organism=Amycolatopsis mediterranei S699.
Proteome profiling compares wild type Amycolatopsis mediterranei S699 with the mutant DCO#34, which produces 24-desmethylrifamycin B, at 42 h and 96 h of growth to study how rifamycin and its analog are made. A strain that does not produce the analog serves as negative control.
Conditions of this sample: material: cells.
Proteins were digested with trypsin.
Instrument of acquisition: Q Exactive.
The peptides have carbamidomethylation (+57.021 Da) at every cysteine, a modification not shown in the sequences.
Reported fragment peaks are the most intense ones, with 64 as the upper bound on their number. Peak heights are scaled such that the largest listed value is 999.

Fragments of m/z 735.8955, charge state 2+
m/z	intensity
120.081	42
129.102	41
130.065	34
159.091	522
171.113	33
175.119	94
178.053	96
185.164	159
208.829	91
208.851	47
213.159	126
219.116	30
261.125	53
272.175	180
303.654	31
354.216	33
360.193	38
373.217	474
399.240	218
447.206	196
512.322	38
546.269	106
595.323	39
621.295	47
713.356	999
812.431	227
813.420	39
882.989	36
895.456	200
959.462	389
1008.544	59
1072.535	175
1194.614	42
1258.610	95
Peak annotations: 175.119: y1; 373.217: y3; 713.356: y7; 812.431: y8; 959.462: y9; 1072.535: y10; 1258.610: y11; 213.159: b2; 399.240: b3; 512.322: b4; 895.456: y9-CH4SO; 1008.544: y10-CH4SO; 621.295: y11-NH3 2+; 185.164: a2; 261.125: int(IM(+15.99)); 360.193: int(IM(+15.99)V); 447.206: int(WIM(+15.99)); 546.269: int(VWIM(+15.99)); 159.091: imm. W
Proposed peptide: IVWIM(+15.99)VPAGDPTR
Certainty: secure, 99%
Intensity explained: 84% | Bond coverage: 7 of 12 | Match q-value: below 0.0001 | From protein: 6-phosphogluconate dehydrogenase-like protein (RAM_00015, A0A9R0NQ06) | Position in protein: 53-65 | Species: Amycolatopsis mediterranei | Order not shown by the fragments: I1-V2, P7-D10, P11-T12